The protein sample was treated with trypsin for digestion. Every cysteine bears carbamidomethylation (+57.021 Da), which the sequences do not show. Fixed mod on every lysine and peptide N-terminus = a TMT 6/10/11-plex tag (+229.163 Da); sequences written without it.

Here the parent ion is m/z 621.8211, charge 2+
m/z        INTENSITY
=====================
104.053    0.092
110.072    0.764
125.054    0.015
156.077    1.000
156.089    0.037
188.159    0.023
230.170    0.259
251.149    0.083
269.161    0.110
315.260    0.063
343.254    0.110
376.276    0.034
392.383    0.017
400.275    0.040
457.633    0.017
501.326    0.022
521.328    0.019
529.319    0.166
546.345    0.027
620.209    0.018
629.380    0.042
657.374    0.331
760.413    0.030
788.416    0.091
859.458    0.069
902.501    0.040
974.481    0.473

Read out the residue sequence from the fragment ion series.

The neutral mass is 1241.628 Da for the 2+ precursor at m/z 621.8211.

b series (read from the N-terminus; start 1.007, a proton):
b1 343.254: +342.247 = L/I with the terminal +229.16
b2 400.275: +57.021 = G
b3 529.319: +129.044 = E
b4 657.374: +128.055 = Q
b5 788.416: +131.042 = M
b6 859.458: +71.042 = A
b7 974.481: +115.023 = D
Between the last b ion and the whole peptide (MH+ - H2O): 250.14 = maybe H + L/I; order not shown

Sequence with mass gaps: LGEQMAD<250.14>. Each L may be isoleucine.

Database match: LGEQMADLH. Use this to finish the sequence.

250.14 = LH (calculated 250.143)
The whole peptide comes to 1241.628 Da, against 1241.628 measured.

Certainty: 99%
Annotated peaks: 104.053 Imm-M, 110.072 Imm-H, 156.077 y_1, 230.170 cleaved tag, 251.149 y_2-H2O, 269.161 y_2, 315.260 a_1, 343.254 b_1, 400.275 b_2, 501.326 a_3, 529.319 b_3, 629.380 a_4, 657.374 b_4, 788.416 b_5, 859.458 b_6, 974.481 b_7